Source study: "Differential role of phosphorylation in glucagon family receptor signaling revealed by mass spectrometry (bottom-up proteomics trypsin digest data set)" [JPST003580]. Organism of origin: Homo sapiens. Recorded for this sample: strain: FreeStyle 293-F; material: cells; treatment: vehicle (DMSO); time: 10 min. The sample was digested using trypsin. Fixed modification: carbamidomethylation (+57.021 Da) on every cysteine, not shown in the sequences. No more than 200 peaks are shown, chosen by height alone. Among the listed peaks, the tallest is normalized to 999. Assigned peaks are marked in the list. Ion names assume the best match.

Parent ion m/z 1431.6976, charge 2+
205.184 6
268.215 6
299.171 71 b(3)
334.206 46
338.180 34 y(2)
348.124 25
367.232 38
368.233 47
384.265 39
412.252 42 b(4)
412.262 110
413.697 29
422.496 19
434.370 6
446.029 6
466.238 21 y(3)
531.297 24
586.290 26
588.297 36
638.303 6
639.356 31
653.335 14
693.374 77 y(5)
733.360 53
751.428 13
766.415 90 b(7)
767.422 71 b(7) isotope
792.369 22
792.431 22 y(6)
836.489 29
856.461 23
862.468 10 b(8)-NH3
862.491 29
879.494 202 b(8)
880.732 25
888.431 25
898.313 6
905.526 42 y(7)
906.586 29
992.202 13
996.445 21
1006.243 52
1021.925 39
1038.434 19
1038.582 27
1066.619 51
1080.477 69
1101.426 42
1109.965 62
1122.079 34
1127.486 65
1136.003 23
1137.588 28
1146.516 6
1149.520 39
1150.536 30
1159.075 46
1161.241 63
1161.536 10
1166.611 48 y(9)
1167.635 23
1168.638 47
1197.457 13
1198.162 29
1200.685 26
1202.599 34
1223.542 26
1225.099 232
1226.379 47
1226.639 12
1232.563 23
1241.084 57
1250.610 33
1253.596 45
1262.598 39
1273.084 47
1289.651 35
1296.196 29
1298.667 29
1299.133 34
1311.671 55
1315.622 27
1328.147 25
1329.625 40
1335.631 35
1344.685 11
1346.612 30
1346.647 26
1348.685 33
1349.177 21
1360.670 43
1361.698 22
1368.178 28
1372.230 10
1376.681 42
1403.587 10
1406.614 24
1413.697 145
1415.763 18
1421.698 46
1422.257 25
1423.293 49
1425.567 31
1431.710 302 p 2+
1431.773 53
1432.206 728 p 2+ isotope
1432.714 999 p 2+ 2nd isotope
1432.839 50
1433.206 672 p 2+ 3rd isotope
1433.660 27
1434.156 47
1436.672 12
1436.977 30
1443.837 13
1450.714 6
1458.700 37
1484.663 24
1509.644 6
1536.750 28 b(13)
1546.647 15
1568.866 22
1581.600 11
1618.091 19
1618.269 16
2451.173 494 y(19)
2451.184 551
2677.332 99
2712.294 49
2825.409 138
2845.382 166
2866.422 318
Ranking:
* ALNIPEQLPQWDMCNFLVNLQYR, near certain, 99%
Theoretical neutral mass: 2861.3993 Da
Mass error: -6.5 ppm
Bonds covered: 11 of 22
Neutral mass: 2861.381 Da
Residues the ladder does not order: A1-N3, P5-Q7, P9-M13, N15-F16, N19-L20, Y22-R23